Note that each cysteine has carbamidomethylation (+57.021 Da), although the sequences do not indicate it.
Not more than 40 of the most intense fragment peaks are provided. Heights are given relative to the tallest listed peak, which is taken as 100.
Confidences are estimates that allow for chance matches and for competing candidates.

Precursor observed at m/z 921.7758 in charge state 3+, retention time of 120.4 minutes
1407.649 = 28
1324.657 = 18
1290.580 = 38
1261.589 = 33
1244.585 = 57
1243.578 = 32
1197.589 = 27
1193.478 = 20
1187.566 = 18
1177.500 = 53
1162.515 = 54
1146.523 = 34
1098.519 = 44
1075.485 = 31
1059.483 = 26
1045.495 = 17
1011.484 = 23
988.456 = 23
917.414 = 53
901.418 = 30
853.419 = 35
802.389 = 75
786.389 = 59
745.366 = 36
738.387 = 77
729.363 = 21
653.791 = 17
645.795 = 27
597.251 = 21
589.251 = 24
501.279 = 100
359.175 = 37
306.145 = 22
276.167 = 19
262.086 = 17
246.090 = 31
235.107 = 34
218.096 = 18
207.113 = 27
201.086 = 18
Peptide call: NMITGAAQM(+15.99)DGAILVVSSADGPM(+15.99)PQTR
Estimated probability: 0.95
Theoretical neutral mass: 2762.3037 Da | Precursor error: +0.7 ppm | Backbone bonds with an ion: 13 of 26 | Protein: Elongation factor Tu (tuf, Q6MJ00) | Measured neutral mass: 2762.306 Da | Stretches of unproven order: N1-M2, T4-A12, L14-V15, P22-M23, P24-Q25, T26-R27
What each peak is: 501.28 -> y4 | 738.39 -> y7-CH4SO | 802.39 -> y7 | 1162.52 -> y11 | 1177.50 -> b12 | 917.41 -> y8 | 1098.52 -> y11-CH4SO | 1290.58 -> b13 | 359.18 -> b3 | 745.37 -> y6 | 853.42 -> y8-CH4SO | 1261.59 -> y12 | 1243.58 -> y12-H2O | 1075.49 -> y10 | 246.09 -> b2 | 1197.59 -> y12-CH4SO | 1011.48 -> y10-CH4SO | 988.46 -> y9 | 276.17 -> y2 | 218.10 -> a2

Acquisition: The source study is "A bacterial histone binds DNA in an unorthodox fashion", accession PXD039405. Conditions of this sample: organism: Bdellovibrio bacteriovorus; material: cells; extract: whole cell extract; method: Q Exactive, HCD, 120 min gradient. The peptides result from digestion with trypsin. Precursors were fragmented using HCD.